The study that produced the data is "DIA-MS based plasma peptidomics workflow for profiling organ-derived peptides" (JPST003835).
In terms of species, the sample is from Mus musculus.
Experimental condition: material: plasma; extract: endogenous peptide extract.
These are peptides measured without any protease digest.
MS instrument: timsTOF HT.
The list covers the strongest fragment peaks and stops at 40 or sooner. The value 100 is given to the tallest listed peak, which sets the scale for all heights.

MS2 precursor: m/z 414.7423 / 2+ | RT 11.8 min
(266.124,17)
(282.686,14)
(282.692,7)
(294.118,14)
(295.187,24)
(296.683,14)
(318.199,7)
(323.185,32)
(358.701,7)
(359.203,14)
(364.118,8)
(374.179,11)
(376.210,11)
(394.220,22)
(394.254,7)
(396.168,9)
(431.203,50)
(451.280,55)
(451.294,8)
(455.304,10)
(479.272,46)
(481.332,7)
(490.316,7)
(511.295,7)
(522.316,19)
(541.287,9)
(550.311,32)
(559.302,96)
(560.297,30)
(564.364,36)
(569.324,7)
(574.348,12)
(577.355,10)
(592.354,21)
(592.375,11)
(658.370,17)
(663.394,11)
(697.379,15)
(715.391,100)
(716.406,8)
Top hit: LGVKGHAF
How sure: very high
PTMs: none
Monoisotopic mass: 827.4654 Da
Precursor mass error: +5.6 ppm
Matched intensity: 53%
Bond coverage: 7 of 7
Protein match: Transcription factor JunB (Junb, P09450)
Taxon: Mus musculus
Neutral mass: 827.470 Da
Fragment ions: 266.124 (int GHA), 296.683 (b_6++), 323.185 (int KGH), 374.179 (y_3), 394.220 (int KGHA), 431.203 (y_4), 455.304 (b_5), 559.302 (y_5), 564.364 (a_6), 574.348 (b_6-H2O), 592.354 (b_6), 658.370 (y_6), 663.394 (b_7), 715.391 (y_7)